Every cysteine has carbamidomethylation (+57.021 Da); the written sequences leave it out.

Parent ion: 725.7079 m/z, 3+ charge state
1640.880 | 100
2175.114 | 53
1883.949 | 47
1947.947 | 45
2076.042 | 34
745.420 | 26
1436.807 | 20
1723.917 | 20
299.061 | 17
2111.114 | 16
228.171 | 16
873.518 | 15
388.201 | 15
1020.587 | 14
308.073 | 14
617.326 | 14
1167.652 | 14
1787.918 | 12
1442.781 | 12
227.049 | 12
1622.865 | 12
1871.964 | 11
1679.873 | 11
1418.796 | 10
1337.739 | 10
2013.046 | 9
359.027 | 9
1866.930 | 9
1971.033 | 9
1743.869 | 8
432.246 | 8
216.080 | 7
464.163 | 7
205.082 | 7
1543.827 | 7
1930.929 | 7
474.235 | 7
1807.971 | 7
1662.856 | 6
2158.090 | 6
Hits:
  VKCM[Oxidation]PTFQFFKKGQKVGE, 99%
Mass error: +0.1 ppm
Matched intensity: 80%
Peak assignments:
205.08	y2 +GE
432.25	y4 +KV
617.33	y6 +GQ
745.42	y7 +K
873.52	y8 +K
1020.59	y9 +F
1167.65	y10 +F
1442.78	y12 +FQ
1543.83	y13 +T
1640.88	y14 +P
1787.92	y15 +M[Oxidation]
1947.95	y16 +C
2076.04	y17 +K
228.17	b2 +VK
388.20	b3 +C
1743.87	b14
1871.96	b15 +K
1971.03	b16 +V
1622.87	y14-H2O
1723.92	y15-CH4SO
1883.95	y16-CH4SO
1930.93	y16-NH3
1679.87	b14-CH4SO
1807.97	b15-CH4SO
2175.11	parent
308.07	internal CM[Oxidation]
474.24	internal PTFQ

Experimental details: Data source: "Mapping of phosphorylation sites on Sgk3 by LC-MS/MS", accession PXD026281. This one is from Homo sapiens. Experimental condition: strain: HEK 293T cells (expression host); material: purified recombinant Sgk3 protein; extract: GluC digest. The protein sample was treated with Glu-C for digestion. Acquisition instrument: Q Exactive. Fragments with a clear isotope pattern were recalculated as singly charged ions.